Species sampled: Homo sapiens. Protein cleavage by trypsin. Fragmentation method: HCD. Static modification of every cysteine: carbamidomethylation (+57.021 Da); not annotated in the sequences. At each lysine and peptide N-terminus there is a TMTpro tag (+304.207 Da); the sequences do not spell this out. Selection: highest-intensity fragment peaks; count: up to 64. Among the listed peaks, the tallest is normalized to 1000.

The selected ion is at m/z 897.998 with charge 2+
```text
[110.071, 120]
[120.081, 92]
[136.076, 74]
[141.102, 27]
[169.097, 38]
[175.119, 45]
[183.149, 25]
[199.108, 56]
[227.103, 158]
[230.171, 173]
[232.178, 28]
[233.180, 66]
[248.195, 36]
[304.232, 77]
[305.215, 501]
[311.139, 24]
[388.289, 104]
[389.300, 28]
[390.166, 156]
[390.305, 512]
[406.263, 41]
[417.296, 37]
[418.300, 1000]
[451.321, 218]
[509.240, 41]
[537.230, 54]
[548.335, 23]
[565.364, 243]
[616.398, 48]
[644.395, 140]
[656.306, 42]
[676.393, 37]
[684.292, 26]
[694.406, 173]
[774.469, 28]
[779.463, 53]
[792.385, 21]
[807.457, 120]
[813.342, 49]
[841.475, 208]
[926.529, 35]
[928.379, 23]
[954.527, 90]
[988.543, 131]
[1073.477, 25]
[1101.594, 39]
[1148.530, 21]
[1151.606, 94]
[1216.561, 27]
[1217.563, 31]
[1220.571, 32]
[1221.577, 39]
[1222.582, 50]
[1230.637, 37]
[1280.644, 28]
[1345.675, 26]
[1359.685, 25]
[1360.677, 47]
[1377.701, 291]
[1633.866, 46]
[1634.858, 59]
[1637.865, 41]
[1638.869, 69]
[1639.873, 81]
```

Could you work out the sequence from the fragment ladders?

Charge 2+ and m/z 897.998 put the neutral mass of the precursor at 1793.981 Da.

For the y series, read from the C-terminus and start from water plus a proton (19.018):
y1 451.321: +432.303 = K(+304.21)
y2 565.364: +114.043 = N
y3 694.406: +129.042 = E
y4 841.475: +147.069 = F
y5 988.543: +147.068 = F
y6 1151.606: +163.063 = Y
y7 1280.644: +129.038 = E
y8 1377.701: +97.057 = P
How far from the last y ion to MH+? 417.29 = L/I with the terminal +304.21

b ladder, read from the N-terminal end, beginning with a proton (1.007):
b1 418.300: +417.293 = L/I with the terminal +304.21
b3 644.395: +226.095 = a gap that could be E + P
b4 807.457: +163.062 = Y
b5 954.527: +147.070 = F
b6 1101.594: +147.067 = F
b7 1230.637: +129.043 = E
Difference between MH+ less water and the last b ion: 546.34 = a gap that could be K(+304.21) + N

The sequence assigned to this spectrum is LPEYFFENK, and its computed mass is 1793.985 Da. The steps do not tell L from I, so the letters chosen there are not shown by the ladders.

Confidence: confident, 99%
What each peak is:
b1: 418.300
a1: 390.305
tag ion: 305.215
y8: 1377.701
y2: 565.364
y1: 451.321
y4: 841.475
y3: 694.406
int. PE: 227.103
int. PEY: 390.166
b3: 644.395
y5: 988.543
b4: 807.457
y6: 1151.606
imm(F): 120.081
b5: 954.527
imm(Y): 136.076
int. PE-CO: 199.108
a4: 779.463
int. PEYFFE: 813.342
a3: 616.398
y8-NH3: 1360.677
b6: 1101.594
y3-H2O: 676.393
b7: 1230.637
a5: 926.529
y7: 1280.644
y8-H2O: 1359.685
int. YF: 311.139
y2-NH3: 548.335